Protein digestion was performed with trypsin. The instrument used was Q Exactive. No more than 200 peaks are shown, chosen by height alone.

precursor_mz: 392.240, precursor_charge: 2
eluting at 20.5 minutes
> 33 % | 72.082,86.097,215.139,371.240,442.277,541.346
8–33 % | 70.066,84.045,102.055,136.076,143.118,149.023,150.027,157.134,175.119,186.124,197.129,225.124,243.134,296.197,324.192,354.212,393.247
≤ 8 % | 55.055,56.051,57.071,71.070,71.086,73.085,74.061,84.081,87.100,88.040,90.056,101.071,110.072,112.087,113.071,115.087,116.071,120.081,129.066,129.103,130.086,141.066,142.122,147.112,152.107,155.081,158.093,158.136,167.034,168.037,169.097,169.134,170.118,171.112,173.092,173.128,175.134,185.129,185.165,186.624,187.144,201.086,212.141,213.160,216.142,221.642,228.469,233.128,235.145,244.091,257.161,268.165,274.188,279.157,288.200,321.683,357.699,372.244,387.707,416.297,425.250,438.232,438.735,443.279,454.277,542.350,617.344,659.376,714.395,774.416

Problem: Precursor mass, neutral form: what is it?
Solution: It comes to 782.465 Da, via (m/z − 1.00728) × 2.

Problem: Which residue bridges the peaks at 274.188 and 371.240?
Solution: The observed gap, 97.052, agrees with the residue mass of proline (P), 97.053.

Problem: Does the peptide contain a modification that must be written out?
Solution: The answer is no.

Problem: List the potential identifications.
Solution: ELVAPVR (secure)

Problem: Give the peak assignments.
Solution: 72.082 Imm-V, 86.097 Imm-L/I, 371.240 y3, 215.139 a2, 442.277 y4, 541.346 y5, 197.129 internal PV, 70.066 Imm-P, 175.119 y1, 243.134 b2, 102.055 a1, 324.192 b3-18, 354.212 y3-17, 143.118 internal VA-28, 84.045 Imm-E-18, 225.124 b2-18, 542.350 y5 isotope, 443.279 y4 isotope, 171.112 internal VA, 372.244 y3 isotope, 274.188 y2, 216.142 a2 isotope, 169.134 internal PV-28, 185.165 internal LV-28, 87.100 Imm-L/I isotope, 221.642 y4(2+), 112.087 Imm-R-17, 158.093 y1-17, 268.165 internal VAP, 169.097 internal AP, 73.085 Imm-V isotope, 257.161 y2-17, 425.250 y4-17, 213.160 internal LV, 71.070 Imm-P isotope